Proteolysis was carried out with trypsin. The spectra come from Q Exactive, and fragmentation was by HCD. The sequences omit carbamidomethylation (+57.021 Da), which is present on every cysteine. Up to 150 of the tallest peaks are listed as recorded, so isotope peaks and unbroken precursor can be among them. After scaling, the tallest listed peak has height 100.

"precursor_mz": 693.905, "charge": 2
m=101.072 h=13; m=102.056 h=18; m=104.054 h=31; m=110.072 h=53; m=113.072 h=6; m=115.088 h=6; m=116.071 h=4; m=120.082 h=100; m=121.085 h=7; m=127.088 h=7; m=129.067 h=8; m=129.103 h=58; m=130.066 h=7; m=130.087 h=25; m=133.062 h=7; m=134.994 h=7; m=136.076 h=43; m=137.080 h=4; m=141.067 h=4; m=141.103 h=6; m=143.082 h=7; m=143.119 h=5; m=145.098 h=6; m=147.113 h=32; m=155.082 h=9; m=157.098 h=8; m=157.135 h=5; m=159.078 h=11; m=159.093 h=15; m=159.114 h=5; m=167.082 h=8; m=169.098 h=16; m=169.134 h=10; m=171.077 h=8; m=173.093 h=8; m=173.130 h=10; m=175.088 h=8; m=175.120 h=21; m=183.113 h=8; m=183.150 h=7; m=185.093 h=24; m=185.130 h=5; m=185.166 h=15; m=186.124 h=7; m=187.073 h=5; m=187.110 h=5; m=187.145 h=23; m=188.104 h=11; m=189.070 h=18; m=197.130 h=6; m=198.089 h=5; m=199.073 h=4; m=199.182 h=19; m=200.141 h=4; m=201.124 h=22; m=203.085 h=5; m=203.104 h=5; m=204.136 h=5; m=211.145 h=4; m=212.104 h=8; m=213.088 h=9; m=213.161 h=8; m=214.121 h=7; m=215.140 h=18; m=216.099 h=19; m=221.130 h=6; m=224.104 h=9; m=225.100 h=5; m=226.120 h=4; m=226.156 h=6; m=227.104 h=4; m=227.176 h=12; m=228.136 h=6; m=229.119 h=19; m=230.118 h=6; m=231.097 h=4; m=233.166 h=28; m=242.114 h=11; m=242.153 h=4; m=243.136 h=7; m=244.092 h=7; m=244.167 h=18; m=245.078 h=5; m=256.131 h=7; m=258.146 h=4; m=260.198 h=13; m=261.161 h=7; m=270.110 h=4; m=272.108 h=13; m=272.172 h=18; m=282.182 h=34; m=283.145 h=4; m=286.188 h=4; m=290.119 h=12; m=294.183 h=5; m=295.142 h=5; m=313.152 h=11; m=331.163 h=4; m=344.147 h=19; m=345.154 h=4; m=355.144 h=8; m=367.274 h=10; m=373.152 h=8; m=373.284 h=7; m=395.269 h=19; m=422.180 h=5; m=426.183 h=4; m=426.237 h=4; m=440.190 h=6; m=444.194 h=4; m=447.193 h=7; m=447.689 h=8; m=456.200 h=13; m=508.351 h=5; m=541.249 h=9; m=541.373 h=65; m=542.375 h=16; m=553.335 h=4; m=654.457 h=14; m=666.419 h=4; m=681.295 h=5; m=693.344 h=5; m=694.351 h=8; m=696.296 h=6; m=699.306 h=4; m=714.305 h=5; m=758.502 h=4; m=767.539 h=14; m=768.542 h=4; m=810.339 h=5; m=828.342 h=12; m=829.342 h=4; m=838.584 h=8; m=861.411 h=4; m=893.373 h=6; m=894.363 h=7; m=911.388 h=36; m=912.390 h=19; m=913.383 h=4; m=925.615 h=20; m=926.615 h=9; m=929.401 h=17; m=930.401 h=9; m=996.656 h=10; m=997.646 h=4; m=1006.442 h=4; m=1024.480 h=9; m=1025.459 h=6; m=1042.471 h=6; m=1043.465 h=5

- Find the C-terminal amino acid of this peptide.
  Residue: lysine (K).

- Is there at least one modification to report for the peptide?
  Modifications to report: none.

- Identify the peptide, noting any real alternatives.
  MGTTASALLPALLK, near certain, 99%

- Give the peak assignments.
  M immonium = 104.05 | y1-H2O = 129.10 | y1-NH3 = 130.09 | y1 = 147.11 | b2 = 189.07 | y2 = 260.20 | b3-H2O = 272.11 | int. LPA = 282.18 | b3 = 290.12 | int. GTTA = 331.16 | b4-H2O = 373.15 | y3 = 373.28 | int. ALLP = 395.27 | b5-H2O = 444.19 | y5 = 541.37 | y5 isotope = 542.38 | y6 = 654.46 | y7 = 767.54 | y7 isotope = 768.54 | y8 = 838.58 | y9 = 925.62 | y9 isotope = 926.62 | y10 = 996.66

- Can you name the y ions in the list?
  y1, y2, y3, y5, y6, y7, y8, y9 and y10.

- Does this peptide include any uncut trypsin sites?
  Missed sites: 0.